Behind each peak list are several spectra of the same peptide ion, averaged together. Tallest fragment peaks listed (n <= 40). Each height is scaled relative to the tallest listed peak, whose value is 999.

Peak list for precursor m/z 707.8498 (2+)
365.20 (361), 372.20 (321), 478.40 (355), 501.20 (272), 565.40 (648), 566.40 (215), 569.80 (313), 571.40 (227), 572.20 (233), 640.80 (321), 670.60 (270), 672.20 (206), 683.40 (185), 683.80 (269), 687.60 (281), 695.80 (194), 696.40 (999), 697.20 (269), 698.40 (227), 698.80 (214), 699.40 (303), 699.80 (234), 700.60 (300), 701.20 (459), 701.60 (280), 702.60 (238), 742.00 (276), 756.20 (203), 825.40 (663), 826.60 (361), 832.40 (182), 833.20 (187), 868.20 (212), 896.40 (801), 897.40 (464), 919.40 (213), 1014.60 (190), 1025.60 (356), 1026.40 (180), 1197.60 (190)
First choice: EFLEAEMSLFAK
Confidence in the match: 0.99
Runners-up: none in contention
Formula: C65H99N13O20S | Monoisotopic mass: 1413.6850 Da | Matched intensity: 58% | Cleavages seen: 9 of 11 | Residues the ladder does not order: E1-F2, A11-K12
Annotated peaks:
mz,ion
365.20,y3
478.40,y4
565.40,y5
696.40,y6
825.40,y7
896.40,y8
1025.60,y9
569.80,y10²⁺
1197.60,b10
372.20,b3-H2O
501.20,b4-H2O
572.20,b5-H2O
832.40,b7-H2O
919.40,b8-H2O
698.80,p-H2O²⁺
566.40,y5 M+1
826.60,y7 M+1
897.40,y8 M+1
1026.40,y9 M+1

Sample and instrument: Taxon: Danio rerio. Spectra were acquired by CID fragmentation. Fragment masses are of low resolution, good to about 0.5 m/z.